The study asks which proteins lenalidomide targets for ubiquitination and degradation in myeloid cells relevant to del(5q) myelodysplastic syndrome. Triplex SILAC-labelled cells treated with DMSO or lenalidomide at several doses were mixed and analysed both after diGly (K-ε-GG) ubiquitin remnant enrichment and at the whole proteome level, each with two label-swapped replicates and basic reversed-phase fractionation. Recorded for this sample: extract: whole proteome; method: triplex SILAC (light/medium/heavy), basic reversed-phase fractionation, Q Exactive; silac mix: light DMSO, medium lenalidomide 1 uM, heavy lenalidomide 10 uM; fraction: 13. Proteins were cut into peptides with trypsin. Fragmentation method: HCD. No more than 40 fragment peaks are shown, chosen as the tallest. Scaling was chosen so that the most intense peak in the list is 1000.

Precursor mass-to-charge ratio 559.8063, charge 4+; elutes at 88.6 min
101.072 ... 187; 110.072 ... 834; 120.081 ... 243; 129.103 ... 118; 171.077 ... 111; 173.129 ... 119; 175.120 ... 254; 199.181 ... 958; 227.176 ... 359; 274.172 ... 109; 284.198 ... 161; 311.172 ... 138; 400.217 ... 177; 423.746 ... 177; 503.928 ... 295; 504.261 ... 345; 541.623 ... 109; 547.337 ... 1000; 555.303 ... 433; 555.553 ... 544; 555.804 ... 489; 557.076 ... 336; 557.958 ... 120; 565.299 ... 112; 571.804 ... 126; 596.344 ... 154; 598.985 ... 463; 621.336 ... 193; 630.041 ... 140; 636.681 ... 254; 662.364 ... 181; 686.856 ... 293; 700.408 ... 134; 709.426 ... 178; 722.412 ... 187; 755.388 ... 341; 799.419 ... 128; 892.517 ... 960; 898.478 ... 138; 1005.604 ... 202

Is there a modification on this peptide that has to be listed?
None.

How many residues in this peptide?
19 residues long.

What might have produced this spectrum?
#1 QSLLTAIHMVLTEHDPFKR | 0.99

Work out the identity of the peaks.
175.120 → y1
547.337 → y4
274.172 → y4++
662.364 → y5
799.419 → y6
400.217 → y6++
571.804 → y9++
621.336 → y10++
686.856 → y11++
755.388 → y12++
503.928 → y12+++
541.623 → y13+++
565.299 → y14+++
598.985 → y15+++
636.681 → y16+++
311.172 → b3-H2O
596.344 → b6-H2O
709.426 → b7-H2O
423.746 → b8-H2O++
101.072 → a1
555.303 → p-H2O++++
555.553 → p-NH3++++
199.181 → int(LL-CO)
227.176 → int(LL)
110.072 → immonium H
120.081 → immonium F
504.261 → y12+++ isotope
555.804 → p-NH3++++ isotope

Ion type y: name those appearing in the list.
y1, y4, y5, y6, y9, y10, y11, y12, y13, y14, y15 and y16.

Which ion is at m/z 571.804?
m/z 571.804: y9++, the last 9 residues (LTEHDPFKR), charge 2+.

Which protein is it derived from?
RUN domain-containing protein 1 (RUNDC1, Q96C34), residues 514 to 532.